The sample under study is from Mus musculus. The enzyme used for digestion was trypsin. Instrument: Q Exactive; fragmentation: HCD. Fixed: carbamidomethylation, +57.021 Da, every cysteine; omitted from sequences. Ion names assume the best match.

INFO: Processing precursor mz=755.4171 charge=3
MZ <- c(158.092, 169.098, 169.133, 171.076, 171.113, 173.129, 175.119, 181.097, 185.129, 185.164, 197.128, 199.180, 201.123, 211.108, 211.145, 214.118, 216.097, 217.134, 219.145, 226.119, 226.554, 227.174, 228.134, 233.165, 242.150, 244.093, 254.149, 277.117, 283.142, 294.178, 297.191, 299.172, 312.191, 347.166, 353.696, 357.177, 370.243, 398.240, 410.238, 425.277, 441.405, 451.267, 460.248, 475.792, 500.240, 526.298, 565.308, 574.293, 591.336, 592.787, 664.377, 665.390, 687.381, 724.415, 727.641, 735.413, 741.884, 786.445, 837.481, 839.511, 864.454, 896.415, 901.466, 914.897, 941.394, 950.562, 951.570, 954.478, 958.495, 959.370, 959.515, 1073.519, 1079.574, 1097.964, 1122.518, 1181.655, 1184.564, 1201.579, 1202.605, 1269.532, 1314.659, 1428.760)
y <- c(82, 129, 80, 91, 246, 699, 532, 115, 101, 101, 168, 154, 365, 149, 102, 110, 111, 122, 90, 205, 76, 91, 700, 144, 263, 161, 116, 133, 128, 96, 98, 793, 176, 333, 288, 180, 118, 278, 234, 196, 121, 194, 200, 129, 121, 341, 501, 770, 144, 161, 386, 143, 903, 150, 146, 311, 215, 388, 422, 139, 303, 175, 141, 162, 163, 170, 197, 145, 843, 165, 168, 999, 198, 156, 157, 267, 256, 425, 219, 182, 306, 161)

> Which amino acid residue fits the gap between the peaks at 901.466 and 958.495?
Gap 57.029: glycine (G), residue mass 57.021.

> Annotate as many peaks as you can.
158.092	y1-17
171.113	internal AV
175.119	y1
199.180	internal LI-28
211.108	b2-17
216.097	internal QD-28
226.119	internal QP
227.174	internal LI
228.134	b2
242.150	internal LQ
244.093	internal QD
294.178	internal PTL-18
299.172	b3
312.191	internal PTL
347.166	y3
357.177	internal LQD
370.243	a4
398.240	b4
425.277	internal PTLI
460.248	y4
526.298	b5
574.293	y5
592.787	y11-17^2
687.381	y6
786.445	y7
837.481	b8
901.466	y8
950.562	b9
951.570	b9 M+1
958.495	y9
1073.519	y10
1184.564	y11-17
1201.579	y11
1314.659	y12

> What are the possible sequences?
VQAVQPTLILQDGDVINLGDR, probability 0.99

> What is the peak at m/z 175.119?
The peak at m/z 175.119 is y1: the last residue (R), charge 1+.